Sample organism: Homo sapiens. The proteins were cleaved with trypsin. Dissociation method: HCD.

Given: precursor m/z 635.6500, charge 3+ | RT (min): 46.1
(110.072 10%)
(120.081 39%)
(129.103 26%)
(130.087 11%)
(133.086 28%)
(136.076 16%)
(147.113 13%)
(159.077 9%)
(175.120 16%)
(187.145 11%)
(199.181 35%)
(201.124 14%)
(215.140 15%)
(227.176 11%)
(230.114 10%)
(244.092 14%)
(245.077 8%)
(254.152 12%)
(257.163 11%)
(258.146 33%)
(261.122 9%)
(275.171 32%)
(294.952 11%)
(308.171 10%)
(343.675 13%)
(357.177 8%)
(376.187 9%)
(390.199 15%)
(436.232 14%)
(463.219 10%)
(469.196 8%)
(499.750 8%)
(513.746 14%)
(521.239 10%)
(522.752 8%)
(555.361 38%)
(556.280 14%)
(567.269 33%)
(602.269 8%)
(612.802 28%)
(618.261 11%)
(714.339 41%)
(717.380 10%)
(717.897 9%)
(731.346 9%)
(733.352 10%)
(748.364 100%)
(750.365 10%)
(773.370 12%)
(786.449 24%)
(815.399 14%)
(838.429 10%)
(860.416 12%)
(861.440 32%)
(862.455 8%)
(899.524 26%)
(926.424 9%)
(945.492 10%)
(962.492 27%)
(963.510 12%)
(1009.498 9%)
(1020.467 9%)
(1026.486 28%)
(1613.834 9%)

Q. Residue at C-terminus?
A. Lysine, symbol K.

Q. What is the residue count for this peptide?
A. Number of residues: 16.

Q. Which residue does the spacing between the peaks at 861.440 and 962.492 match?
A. The gap comes to 101.052. The residue that fits is threonine (T), residue mass 101.048.

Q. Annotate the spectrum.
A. 147.113 -> y1, 275.171 -> y2, 390.199 -> y3, 521.239 -> y4, 261.122 -> y4^2+, 748.364 -> y6, 861.440 -> y7, 962.492 -> y8, 308.171 -> b3, 436.232 -> b4, 567.269 -> b5, 714.339 -> b6, 815.399 -> b7, 522.752 -> b9^2+, 129.103 -> y1-H2O, 130.087 -> y1-NH3, 257.163 -> y2-H2O, 258.146 -> y2-NH3, 618.261 -> y5-NH3, 731.346 -> y6-NH3, 926.424 -> b8-NH3, 463.219 -> b8-H2O^2+, 1026.486 -> b9-H2O, 513.746 -> b9-H2O^2+, 187.145 -> int(TL-CO), 199.181 -> int(LL-CO), 215.140 -> int(TL), 227.176 -> int(LL), 230.114 -> int(TQ), 244.092 -> int(DQ), 110.072 -> immonium H, 120.081 -> immonium F

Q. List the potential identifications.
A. VAHQMFTQTLLNMDQK - 90%